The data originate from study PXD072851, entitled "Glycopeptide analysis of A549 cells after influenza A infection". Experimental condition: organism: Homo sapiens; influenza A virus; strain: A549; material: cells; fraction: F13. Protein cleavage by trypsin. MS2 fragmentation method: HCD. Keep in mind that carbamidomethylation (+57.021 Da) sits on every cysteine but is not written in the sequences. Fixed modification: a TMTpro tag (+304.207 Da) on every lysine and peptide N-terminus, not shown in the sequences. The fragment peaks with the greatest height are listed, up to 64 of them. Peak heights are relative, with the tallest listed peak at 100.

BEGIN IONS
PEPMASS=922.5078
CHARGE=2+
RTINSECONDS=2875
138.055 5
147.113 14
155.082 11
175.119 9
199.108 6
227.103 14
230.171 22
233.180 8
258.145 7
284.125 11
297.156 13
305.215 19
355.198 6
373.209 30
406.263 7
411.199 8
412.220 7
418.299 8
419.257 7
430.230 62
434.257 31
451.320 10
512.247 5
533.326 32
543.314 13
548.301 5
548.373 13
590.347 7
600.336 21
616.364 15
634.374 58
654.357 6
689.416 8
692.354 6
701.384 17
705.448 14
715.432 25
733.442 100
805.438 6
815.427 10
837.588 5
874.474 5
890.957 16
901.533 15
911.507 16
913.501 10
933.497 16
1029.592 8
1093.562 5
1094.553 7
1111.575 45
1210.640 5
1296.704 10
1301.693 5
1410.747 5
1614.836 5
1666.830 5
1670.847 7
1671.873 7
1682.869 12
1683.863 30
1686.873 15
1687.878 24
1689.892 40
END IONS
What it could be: {"NEGSLQPAVQIGNGR": 0.90}
PTMs: only the fixed ones
Molecular formula: C71[13C]7H131N23[15N]2O26
Monoisotopic mass: 1842.9873 Da
Mass error: +7.5 ppm
Matched intensity: 11%
Matched peaks: y1 = 175.119, y9 = 911.507, y13 = 1296.704, b1 = 419.257, b2 = 548.301, b4 = 692.354, b5 = 805.438, b6 = 933.497, p-H2O²⁺ = 913.501, whole tag = 305.215